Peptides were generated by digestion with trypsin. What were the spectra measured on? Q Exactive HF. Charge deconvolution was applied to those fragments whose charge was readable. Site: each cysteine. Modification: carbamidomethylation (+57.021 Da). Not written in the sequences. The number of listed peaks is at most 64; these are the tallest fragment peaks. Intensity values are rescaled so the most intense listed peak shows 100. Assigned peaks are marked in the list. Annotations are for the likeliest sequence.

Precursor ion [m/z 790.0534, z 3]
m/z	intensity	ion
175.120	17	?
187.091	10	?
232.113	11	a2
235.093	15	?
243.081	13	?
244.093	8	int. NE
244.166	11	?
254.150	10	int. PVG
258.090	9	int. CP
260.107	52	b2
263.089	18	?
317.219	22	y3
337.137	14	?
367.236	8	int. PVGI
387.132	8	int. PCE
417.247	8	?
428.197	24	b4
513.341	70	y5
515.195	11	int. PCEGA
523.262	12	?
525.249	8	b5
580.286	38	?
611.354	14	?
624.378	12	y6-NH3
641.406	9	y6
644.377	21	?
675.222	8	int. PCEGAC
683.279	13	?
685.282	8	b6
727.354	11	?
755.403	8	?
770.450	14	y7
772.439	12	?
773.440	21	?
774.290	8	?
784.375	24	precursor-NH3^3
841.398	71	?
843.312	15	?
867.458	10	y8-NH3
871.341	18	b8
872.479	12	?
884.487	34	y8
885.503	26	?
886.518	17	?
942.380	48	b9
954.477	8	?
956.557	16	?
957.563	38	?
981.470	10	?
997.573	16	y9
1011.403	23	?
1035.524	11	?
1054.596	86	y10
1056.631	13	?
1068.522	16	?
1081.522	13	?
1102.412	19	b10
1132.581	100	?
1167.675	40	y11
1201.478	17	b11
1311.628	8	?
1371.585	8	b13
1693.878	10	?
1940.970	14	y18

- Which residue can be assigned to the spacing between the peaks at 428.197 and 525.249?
  The match is proline (P): gap 97.052, residue mass 97.053.

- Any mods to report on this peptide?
  No, none to report.

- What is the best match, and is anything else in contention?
  VCPAPCEGACVLGINEQPVGIK
How sure: 0.99

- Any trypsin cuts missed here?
  None.